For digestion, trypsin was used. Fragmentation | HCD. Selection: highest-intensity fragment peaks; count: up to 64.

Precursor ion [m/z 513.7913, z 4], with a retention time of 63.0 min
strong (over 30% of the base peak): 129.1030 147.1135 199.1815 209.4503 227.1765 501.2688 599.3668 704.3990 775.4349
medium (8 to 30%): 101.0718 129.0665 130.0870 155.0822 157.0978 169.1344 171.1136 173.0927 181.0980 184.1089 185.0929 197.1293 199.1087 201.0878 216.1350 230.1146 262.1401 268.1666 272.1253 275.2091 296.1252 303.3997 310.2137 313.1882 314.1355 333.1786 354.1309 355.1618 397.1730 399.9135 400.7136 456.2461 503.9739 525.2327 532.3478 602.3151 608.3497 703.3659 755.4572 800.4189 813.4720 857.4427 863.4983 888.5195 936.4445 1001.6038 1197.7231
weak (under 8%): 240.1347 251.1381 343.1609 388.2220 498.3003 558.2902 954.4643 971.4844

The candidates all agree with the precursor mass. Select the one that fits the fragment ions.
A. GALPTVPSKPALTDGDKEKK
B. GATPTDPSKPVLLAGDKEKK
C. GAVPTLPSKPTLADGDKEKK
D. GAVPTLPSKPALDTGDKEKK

Selected: B, GATPTDPSKPVLLAGDKEKK. Looking at matched b and y ions, we get 5 for A, 17 for B, 5 for C and 5 for D.

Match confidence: secure, 99%
Marked peaks: a2 101.07 | b2 129.07 | y1-H2O 129.10 | y1-NH3 130.09 | y1 147.11 | b3 230.11 | y2 275.21 | PTD-H2O internal 296.13 | PVL internal 310.21 | PSK internal 313.19 | PTD internal 314.14 | y7++ 388.22 | y11+++ 399.91 | y14+++ 503.97 | b6-H2O 525.23 | y4 532.35 | y11++ 599.37 | y17+++ 608.35 | y6 704.40 | y14++ 755.46 | y7 775.43 | y16++ 863.50 | y8 888.52 | y9 1001.60 | y11 1197.72
Further peaks fit a co-eluting peptide: IIAEAANGPTTPAADK (3+, m/z 513.94): b2 227.18 | y2 262.14 | y3 333.18 | y5 501.27 | y6 602.32 | y7 703.37 | y8 800.42 | y9 857.44 | y10 971.48